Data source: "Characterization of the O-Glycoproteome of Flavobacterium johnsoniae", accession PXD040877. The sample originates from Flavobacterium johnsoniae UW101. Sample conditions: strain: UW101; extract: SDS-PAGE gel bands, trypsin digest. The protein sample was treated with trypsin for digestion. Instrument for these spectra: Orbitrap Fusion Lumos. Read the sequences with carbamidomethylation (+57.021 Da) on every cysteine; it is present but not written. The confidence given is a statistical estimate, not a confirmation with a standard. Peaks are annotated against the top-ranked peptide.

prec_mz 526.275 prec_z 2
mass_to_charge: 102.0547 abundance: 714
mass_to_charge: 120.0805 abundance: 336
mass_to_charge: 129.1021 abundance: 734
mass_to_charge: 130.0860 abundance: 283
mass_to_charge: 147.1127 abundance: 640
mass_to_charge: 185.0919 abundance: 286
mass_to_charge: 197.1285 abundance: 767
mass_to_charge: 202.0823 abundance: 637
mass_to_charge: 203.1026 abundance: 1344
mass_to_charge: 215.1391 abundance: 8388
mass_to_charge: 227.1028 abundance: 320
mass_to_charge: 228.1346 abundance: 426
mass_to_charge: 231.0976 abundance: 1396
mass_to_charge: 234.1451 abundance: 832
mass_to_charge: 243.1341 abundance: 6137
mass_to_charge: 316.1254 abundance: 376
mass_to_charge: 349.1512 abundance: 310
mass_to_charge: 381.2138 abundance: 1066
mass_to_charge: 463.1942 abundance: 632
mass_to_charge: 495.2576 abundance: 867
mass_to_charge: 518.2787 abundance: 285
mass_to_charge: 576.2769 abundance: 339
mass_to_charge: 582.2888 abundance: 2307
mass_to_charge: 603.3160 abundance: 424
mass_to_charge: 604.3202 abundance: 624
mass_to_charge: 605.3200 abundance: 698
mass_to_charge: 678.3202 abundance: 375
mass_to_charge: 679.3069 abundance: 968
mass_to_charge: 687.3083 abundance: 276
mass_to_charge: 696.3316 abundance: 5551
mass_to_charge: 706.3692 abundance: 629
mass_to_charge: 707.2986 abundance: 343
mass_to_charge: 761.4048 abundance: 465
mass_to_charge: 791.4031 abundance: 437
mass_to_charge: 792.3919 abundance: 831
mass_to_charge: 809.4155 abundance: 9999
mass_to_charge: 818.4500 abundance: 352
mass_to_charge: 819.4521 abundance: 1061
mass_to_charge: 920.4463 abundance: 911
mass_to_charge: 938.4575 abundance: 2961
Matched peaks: 147.1127 = y1 +K, 234.1451 = y2 +S, 381.2138 = y3 +F, 495.2576 = y4 +N, 582.2888 = y5 +S, 696.3316 = y6 +N, 809.4155 = y7 +I, 938.4575 = y8 +E, 243.1341 = b2 +LE, 129.1021 = y1-H2O, 130.0860 = y1-NH3, 678.3202 = y6-H2O, 679.3069 = y6-NH3, 791.4031 = y7-H2O, 792.3919 = y7-NH3, 920.4463 = y8-H2O, 215.1391 = a2, 202.0823 = internal NS, 228.1346 = internal IN, 316.1254 = internal NSN, 349.1512 = internal SNF, 463.1942 = internal NSNF, 102.0547 = imm. E, 120.0805 = imm. F
Interpretation: LEINSNFSK (firm)
PTMs: none; Chemical formula: C46H74N12O16; Share of listed intensity explained: 83%; Backbone bonds with an ion: 8 of 8; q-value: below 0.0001; Source protein: Uncharacterized protein (Fjoh_3246, A5FEV3); Taxon: Flavobacterium johnsoniae; Observed mass: 1050.535 Da; Residues the ladder does not order: none